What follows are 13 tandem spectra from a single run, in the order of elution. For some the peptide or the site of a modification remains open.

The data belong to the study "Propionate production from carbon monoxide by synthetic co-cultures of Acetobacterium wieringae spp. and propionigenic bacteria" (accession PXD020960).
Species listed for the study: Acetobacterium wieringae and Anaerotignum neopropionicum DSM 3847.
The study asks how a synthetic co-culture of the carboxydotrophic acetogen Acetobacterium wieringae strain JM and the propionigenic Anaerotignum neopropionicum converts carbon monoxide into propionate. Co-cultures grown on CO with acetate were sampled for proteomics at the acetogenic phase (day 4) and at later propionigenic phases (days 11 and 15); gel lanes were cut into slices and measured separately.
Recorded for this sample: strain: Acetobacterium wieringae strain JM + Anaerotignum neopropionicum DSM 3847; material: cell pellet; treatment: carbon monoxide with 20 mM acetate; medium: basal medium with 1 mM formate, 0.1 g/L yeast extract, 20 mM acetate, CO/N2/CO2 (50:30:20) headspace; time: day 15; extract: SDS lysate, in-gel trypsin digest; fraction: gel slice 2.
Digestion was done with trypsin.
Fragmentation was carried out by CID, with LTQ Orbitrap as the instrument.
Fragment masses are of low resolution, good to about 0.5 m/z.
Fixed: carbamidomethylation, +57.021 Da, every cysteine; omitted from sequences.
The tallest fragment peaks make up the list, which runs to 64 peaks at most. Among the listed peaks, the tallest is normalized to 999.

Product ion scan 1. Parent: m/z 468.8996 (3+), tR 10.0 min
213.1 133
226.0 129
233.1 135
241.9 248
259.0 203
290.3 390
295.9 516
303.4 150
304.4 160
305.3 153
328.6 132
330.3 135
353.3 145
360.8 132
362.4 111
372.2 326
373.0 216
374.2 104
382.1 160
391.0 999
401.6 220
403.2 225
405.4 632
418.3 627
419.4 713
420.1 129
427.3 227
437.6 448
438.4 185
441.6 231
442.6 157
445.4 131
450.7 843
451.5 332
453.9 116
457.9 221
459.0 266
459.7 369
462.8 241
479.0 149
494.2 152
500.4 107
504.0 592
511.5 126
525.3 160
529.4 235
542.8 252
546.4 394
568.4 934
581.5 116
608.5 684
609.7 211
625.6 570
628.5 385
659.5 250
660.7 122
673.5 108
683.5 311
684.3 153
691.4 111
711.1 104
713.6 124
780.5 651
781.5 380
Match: RKPENPDYTER
How sure: moderate
Other contenders: n/a
Interpreted peaks:
391.0	y6(2+)
568.4	y4
419.4	b7(2+)
780.5	y6
405.4	y3
781.5	y6 isotope
683.5	y5
684.3	y5 isotope
511.5	b4

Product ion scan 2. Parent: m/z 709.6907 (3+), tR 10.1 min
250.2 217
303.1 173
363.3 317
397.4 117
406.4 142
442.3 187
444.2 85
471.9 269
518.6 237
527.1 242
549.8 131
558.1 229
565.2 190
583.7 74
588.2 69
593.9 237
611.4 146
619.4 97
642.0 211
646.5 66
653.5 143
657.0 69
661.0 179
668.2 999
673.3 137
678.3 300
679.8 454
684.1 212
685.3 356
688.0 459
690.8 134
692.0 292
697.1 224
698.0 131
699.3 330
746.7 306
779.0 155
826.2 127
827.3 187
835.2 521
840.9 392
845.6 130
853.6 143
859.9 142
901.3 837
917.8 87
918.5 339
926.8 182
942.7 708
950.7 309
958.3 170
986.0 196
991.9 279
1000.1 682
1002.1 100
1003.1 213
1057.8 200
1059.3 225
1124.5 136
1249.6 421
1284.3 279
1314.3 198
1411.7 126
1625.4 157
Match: KVVDQEQDDQPVNQNDKK
How sure: strong
Other contenders: n/a
Elemental formula: C87H143N27O35; Monoisotopic mass: 2126.0240 Da; Mass error: +12.3 ppm; Matched intensity: 25%; Bonds covered: 7 of 17
Interpreted peaks:
901.3	y15(2+)
942.7	y8
1000.1	y17(2+)
950.7	y16(2+)
746.7	y6
471.9	b8(2+) or y8(2+)
527.1	y9-H2O(2+)
642.0	b11(2+) or y11-H2O(2+)
1057.8	b9
845.6	y7

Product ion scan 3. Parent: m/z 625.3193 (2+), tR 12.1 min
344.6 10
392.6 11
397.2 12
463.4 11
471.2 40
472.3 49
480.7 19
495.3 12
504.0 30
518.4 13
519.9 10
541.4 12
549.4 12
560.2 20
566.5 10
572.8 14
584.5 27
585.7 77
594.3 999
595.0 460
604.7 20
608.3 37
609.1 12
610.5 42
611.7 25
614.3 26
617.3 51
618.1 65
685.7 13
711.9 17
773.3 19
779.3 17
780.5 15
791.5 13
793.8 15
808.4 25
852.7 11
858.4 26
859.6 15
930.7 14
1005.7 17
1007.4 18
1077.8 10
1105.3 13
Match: no reliable match

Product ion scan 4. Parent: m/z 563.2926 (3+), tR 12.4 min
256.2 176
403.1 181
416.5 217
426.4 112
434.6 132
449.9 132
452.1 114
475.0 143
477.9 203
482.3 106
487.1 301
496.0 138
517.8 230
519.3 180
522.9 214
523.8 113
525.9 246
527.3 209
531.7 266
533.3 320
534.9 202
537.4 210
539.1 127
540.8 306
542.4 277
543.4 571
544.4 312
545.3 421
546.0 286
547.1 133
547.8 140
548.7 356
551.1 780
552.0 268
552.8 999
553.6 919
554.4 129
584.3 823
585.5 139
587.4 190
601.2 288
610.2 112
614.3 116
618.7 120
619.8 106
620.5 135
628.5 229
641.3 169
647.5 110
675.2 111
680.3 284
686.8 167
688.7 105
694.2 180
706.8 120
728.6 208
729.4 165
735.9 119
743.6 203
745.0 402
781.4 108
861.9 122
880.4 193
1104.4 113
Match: unassigned

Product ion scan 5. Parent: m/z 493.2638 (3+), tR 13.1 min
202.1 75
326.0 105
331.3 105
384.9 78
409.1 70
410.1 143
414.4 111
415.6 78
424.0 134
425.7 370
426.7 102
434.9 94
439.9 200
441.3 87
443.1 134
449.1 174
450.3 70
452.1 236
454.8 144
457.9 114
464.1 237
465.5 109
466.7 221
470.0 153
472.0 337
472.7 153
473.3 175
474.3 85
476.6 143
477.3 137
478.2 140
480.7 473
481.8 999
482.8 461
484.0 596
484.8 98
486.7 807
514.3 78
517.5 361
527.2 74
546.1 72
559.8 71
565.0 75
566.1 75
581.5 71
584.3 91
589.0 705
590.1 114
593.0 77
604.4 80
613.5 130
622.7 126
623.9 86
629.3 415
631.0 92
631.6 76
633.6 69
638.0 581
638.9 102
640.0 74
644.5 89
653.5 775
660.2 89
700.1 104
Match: no confident match

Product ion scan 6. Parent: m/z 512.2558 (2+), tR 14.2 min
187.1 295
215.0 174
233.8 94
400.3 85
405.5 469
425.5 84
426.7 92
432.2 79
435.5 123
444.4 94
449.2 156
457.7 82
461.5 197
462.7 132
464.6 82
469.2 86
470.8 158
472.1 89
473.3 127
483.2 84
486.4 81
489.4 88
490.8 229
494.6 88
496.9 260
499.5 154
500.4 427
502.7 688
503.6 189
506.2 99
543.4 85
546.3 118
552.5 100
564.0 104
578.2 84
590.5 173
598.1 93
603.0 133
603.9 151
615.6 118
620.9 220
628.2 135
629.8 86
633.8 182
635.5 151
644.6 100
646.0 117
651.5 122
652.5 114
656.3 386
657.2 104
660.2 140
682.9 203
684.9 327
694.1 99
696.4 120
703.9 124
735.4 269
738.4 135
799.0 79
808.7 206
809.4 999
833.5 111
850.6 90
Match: unknown

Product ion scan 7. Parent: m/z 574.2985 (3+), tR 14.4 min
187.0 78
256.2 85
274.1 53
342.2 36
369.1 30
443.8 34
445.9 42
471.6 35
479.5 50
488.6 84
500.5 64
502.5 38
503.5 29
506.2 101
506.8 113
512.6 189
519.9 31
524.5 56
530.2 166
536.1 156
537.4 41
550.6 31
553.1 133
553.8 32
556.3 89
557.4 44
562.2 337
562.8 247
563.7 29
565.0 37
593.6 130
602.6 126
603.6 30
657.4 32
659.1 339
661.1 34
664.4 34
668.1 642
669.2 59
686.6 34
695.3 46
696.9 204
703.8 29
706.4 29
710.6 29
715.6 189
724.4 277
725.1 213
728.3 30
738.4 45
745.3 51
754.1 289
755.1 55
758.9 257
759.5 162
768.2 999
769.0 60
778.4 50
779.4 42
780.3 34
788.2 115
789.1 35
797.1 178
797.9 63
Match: not identified

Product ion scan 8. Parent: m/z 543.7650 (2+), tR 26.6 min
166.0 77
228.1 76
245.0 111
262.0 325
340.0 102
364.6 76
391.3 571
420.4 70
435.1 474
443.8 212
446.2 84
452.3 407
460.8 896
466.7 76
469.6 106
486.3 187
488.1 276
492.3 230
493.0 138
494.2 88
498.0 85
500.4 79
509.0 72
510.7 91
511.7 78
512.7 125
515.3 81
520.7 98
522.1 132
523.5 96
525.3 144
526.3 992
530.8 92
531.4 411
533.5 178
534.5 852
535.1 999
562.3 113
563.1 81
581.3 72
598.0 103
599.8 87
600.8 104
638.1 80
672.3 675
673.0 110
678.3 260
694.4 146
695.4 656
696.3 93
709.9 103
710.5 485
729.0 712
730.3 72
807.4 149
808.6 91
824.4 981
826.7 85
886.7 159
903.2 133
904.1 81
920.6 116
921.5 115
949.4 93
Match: no peptide assigned

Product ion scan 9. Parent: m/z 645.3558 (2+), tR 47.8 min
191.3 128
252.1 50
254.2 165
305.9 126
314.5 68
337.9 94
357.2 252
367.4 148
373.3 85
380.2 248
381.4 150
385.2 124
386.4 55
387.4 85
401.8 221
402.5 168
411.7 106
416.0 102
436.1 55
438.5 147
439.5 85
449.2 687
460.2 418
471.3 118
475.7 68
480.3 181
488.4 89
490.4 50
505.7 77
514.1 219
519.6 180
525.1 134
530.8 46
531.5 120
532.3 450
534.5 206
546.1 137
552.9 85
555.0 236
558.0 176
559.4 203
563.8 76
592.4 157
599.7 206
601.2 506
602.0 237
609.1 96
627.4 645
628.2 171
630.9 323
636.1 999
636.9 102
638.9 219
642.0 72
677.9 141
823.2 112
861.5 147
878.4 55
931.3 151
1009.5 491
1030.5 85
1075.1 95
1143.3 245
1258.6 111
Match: no peptide assigned

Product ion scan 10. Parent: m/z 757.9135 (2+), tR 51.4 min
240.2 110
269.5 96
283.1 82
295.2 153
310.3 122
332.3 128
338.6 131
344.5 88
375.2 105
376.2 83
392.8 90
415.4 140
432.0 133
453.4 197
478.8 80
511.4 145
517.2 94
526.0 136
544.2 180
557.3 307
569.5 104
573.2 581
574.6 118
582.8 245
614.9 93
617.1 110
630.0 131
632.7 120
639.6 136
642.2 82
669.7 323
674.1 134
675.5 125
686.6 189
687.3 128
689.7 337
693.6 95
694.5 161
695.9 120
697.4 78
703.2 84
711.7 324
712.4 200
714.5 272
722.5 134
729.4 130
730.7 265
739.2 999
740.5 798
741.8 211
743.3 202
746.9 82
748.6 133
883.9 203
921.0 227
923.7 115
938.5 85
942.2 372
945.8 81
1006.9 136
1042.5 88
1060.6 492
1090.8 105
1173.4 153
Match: LDLLDGSDIGDLLR
How sure: weak
Other contenders: n/a
Interpreted peaks:
573.2	y5
1060.6	y10
942.2	b9
714.5	b7
697.4	b7-NH3

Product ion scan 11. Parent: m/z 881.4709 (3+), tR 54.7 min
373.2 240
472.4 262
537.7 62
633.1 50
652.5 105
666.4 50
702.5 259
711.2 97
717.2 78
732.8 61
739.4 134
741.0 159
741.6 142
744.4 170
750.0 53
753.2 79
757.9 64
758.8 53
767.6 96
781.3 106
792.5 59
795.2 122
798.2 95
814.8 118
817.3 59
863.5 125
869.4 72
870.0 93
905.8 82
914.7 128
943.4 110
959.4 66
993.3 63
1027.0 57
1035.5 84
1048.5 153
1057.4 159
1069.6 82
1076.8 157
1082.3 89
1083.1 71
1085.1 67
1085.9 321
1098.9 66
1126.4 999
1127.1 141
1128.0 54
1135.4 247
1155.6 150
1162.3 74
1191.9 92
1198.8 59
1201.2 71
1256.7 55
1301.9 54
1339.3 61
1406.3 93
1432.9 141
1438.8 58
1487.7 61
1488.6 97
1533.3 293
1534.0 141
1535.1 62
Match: AGIPEVVSVGALDMVNFGAIETVPEK
How sure: strong
Other contenders: n/a
Elemental formula: C118H192N28O38S; Monoisotopic mass: 2641.3673 Da; Mass error: +8.9 ppm; Matched intensity: 38%; Bonds covered: 10 of 25
Interpreted peaks:
1126.4	b23-H2O(2+)
1085.9	b22(2+)
472.4	y4
702.5	y6
373.2	y3
914.7	b19(2+)
943.4	y9
652.5	y12(2+)
711.2	b15-H2O(2+)
870.0	b18-H2O(2+)
1035.5	b21(2+)
905.8	b19-H2O(2+)
1201.2	y23(2+)
1438.8	b15
666.4	b7

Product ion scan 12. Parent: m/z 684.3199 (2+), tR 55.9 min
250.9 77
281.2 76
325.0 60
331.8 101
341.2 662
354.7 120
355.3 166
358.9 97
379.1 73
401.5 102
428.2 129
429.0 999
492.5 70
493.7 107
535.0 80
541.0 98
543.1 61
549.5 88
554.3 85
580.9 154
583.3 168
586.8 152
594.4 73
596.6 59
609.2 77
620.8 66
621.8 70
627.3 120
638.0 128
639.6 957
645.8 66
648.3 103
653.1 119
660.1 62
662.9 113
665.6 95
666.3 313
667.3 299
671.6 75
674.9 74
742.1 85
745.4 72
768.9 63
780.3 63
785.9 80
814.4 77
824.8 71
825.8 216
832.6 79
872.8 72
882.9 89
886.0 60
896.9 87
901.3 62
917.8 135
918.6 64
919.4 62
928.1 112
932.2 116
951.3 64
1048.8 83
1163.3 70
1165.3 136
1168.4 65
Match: CPADVAAEFFGLA
How sure: weak
Other contenders: n/a
Interpreted peaks:
1165.3	b11
554.3	y5
814.4	b8
543.1	b5

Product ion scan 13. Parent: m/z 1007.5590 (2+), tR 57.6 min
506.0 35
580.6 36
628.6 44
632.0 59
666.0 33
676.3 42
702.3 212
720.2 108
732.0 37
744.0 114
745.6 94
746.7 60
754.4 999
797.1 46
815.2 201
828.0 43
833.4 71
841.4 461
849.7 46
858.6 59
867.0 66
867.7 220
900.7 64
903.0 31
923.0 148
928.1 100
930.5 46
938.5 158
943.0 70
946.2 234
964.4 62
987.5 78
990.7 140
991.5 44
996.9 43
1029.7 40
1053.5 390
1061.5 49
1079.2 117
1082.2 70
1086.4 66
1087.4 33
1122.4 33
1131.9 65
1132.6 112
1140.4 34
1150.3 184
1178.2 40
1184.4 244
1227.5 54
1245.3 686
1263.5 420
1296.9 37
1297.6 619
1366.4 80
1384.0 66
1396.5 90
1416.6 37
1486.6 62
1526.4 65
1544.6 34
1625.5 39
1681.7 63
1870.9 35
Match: unidentified